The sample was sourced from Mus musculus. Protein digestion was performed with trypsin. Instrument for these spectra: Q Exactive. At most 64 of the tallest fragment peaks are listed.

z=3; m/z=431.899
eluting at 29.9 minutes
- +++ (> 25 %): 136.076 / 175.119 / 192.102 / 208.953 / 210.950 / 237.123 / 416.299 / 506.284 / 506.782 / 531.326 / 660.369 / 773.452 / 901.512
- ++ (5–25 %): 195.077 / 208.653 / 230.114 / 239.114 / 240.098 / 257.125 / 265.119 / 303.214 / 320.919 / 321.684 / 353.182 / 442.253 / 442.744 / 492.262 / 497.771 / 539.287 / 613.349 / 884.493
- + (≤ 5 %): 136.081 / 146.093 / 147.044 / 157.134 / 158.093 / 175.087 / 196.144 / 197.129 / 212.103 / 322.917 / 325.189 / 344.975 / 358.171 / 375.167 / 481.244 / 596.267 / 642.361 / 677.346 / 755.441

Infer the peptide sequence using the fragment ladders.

The neutral mass is 1292.675 Da for the 3+ precursor at m/z 431.899.

y series, C-terminal end first, starting from the mass of water plus a proton (19.018):
y1 175.119: +156.101 = R
y2 303.214: +128.095 = K
y3 416.299: +113.085 = L/I
y4 531.326: +115.027 = D
y5 660.369: +129.043 = E
y6 773.452: +113.083 = L/I
y7 901.512: +128.060 = Q
Remainder from the last y ion to MH+: 392.17 = an unassigned stretch

Together the steps give [392.17 Da]QLEDLKR, with each open stretch written as its mass. I and L are not distinguished.

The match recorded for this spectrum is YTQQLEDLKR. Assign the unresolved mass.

YTQ weighs 392.170, for the gap of 392.17.
Its calculated mass is 1292.672 Da, and the precursor gives 1292.675.

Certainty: almost certain, 99%
Explained peaks: 136.076 = imm Y; 773.452 = y6; 175.119 = y1; 660.369 = y5; 901.512 = y7; 531.326 = y4; 416.299 = y3; 237.123 = a2; 506.782 = y8-H2O++ isotope; 506.284 = y8-H2O++; 442.744 = y7-NH3++; 303.214 = y2; 442.253 = y7-H2O++; 230.114 = int TQ; 265.119 = b2; 208.653 = y3++; 321.684 = y5-H2O++; 257.125 = int QQ; 642.361 = y5-H2O; 755.441 = y6-H2O; 358.171 = int TQQ; 212.103 = int TQ-H2O; 158.093 = y1-NH3; 375.167 = b3-H2O